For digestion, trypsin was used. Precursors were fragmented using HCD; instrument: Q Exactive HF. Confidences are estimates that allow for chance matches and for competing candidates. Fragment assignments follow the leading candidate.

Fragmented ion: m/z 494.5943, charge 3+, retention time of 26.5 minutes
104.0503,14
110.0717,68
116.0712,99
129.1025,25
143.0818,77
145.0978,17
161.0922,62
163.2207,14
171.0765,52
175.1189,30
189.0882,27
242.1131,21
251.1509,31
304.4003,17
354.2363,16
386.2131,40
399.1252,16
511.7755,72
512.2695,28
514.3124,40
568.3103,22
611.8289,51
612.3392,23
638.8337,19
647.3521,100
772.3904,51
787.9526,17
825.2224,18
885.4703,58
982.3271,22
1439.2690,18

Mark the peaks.
110.0717 [imm(H)]; 161.0922 [a2]; 171.0765 [b2-18]; 175.1189 [y1]; 189.0882 [b2]; 242.1131 [b3-18]; 251.1509 [int LH]; 386.2131 [y3]; 511.7755 [y8^2]; 514.3124 [y4]; 568.3103 [y9^2]; 611.8289 [y10^2]; 638.8337 [y11-17^2]; 647.3521 [y11^2]; 772.3904 [y6]; 885.4703 [y7]

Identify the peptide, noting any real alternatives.
STASLHLEEKPNR
Probability correct: 99%
Runners-up: none found

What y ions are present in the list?
y1, y3, y4, y6, y7, y8, y9, y10 and y11.

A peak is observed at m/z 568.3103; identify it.
The signal at m/z 568.3103 corresponds to y9^2, namely the last 9 residues (LHLEEKPNR), charge 2+.

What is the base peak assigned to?
The ion at m/z 647.3521 is y11^2, corresponding to the last 11 residues (ASLHLEEKPNR), charge 2+.